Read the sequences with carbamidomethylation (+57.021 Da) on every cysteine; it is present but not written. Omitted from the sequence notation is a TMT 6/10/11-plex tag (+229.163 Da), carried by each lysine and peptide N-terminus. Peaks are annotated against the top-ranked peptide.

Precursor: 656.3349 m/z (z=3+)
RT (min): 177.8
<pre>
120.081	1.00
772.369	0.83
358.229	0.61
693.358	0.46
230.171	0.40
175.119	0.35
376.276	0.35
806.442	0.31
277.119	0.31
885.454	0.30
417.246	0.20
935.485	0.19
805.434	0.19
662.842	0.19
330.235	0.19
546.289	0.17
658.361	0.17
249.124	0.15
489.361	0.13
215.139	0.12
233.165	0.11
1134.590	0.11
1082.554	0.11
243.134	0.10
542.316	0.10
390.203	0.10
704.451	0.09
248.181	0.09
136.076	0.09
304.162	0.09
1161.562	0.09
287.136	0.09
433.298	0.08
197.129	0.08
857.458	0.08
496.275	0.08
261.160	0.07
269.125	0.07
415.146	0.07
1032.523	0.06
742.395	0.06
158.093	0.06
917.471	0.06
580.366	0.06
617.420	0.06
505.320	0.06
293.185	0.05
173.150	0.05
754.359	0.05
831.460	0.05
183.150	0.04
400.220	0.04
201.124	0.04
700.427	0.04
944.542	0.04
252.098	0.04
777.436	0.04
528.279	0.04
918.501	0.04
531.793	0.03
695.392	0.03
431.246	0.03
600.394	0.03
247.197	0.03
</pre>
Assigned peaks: y1 (175.119), y2 (304.162), y3 (417.246), y4 (546.289), y5 (693.358), y6 (806.442), y7 (935.485), y8 (1082.554), b1 (358.229), b3 (542.316), b5 (772.369), b6 (885.454), b7 (1032.523), b8 (1161.562), y1-NH3 (158.093), y2-NH3 (287.136), y3-NH3 (400.220), y4-H2O (528.279), y7-H2O (917.471), b5-H2O (754.359), a1 (330.235), a6 (857.458), internal EI-CO (215.139), internal LF-CO (233.165), internal EI (243.134), internal FE-CO (249.124), internal LF (261.160), internal FE (277.119), internal LFE (390.203), internal PSN[+0.9840]D (415.146), immonium F (120.081), tag ion (230.171)
Peptide call: QPSN[+0.9840]DLFEIFEIER, 95%
Calculated mass: 1965.9887 Da | Precursor error: -2.9 ppm | Intensity explained: 73% | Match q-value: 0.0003 | Source protein: Nephronectin (NPNT, Q6UXI9) | Protein positions: 390-403 | Protein's organism: Homo sapiens | Measured neutral mass: 1965.983 Da

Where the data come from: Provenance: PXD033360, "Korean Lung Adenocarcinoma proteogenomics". Organism of origin: Homo sapiens. Experimental condition: material: lung tissue; clinical group: never-smoker lung adenocarcinoma without EGFR or ALK alteration; extract: tryptic peptides, high-pH reversed-phase fraction, global proteome; fraction: 1. Protein cleavage by trypsin. Mass spectrometer Q Exactive, fragmentation HCD.